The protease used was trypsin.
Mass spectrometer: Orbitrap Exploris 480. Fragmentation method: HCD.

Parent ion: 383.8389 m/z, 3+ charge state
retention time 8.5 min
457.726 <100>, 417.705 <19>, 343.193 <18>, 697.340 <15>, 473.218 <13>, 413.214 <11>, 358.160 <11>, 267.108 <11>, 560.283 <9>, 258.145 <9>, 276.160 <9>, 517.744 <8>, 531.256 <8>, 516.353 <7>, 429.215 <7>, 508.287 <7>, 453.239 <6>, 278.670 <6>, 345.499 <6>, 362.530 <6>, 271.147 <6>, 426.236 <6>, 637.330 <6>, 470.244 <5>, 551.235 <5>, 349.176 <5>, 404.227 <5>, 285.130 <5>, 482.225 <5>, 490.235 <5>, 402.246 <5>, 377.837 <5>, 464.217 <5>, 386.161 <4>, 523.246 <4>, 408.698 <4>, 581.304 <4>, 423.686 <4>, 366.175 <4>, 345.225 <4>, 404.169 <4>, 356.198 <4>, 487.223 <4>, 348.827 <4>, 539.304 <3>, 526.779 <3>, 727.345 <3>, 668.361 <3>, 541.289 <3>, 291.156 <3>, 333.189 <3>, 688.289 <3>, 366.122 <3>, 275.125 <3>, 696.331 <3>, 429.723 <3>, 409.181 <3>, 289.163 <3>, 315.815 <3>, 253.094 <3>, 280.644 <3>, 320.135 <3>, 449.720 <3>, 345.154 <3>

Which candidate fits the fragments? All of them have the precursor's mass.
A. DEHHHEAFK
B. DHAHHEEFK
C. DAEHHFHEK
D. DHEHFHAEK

DAEHHFHEK, labeled C.

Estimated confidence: 0.99
Fragment annotation: y2-H2O = 258.145; y2 = 276.160; y4 2+ = 280.644; y8 3+ = 345.499; y5 2+ = 349.176; p-H2O 3+ = 377.837; internal EHH = 404.169; y6-H2O 2+ = 408.698; y3 = 413.214; y6 2+ = 417.705; y7-H2O 2+ = 473.218; y7 2+ = 482.225; y8 2+ = 517.744; internal EHHF = 551.235; y4 = 560.283; y5 = 697.340